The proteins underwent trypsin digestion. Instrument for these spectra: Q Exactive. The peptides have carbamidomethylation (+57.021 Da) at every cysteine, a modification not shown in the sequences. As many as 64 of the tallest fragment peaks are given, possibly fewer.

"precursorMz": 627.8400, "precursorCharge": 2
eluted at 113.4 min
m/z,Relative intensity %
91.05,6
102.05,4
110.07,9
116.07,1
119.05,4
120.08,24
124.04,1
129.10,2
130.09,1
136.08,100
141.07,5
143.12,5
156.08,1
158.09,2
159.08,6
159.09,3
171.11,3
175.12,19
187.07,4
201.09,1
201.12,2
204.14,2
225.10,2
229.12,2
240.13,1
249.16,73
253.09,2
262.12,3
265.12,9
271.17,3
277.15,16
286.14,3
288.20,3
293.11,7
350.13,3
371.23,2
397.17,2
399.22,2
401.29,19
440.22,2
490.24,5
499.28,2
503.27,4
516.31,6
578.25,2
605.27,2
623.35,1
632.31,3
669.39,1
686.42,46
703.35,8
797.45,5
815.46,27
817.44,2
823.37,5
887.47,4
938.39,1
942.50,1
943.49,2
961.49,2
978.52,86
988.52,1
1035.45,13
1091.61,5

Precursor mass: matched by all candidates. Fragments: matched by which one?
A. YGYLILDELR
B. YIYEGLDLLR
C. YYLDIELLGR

YIYEGLDLLR, choice B.

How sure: 0.99
Explained peaks: imm Y 136.08; y8 978.52; a2 249.16; y6 686.42; y7 815.46; y1 175.12; y3 401.29; b2 277.15; int. YE-CO 265.12; int. YE 293.11; y4 516.31; int. EG-CO 159.08; int. GL-CO 143.12; y7-H2O 797.45; y9 1091.61; imm E 102.05; int. EG 187.07; int. YEG 350.13; int. GLD 286.14; y2-NH3 271.17; y2 288.20; int. GL 171.11; y1-NH3 158.09; y8-NH3 961.49; int. LD 229.12; int. GLDL 399.22; y4-NH3 499.28; int. LD-CO 201.12; b3 440.22; y6-NH3 669.39